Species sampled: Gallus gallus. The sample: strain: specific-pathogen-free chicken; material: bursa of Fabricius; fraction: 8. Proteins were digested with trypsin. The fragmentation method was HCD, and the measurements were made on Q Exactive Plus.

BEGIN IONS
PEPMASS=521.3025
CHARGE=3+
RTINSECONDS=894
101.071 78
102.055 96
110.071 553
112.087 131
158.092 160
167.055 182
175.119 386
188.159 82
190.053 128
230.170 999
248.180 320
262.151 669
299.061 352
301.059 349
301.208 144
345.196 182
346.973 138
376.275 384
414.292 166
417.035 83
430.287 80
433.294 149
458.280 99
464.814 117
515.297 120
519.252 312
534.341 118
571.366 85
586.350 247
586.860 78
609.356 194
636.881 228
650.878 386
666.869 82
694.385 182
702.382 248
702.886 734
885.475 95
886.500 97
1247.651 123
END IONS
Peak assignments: 230.17 tag ion, 262.15 y2+, 650.88 b7++, 175.12 y1+, 519.25 y4+, 609.36 y8++, 345.20 b1+, 158.09 y1-NH3+, 112.09 Imm-R-NH3, 515.30 p-H2O+++, 464.81 b4++, 458.28 b2+, 102.06 Imm-E, 571.37 b3+, 430.29 a2+, 101.07 Imm-Q
Assignment: [+229.1629]-DILK[+229.1629]DQESR, probability 99%
Mods: a TMT 6/10/11-plex tag on the N-terminus and a TMT 6/10/11-plex tag on K4
Formula: C61[13C]8H118N16[15N]2O22
Matched intensity: 44%
Bonds covered: 7 of 8
Observed mass: 1560.886 Da
Order not fixed by the main ion series: Q6-E7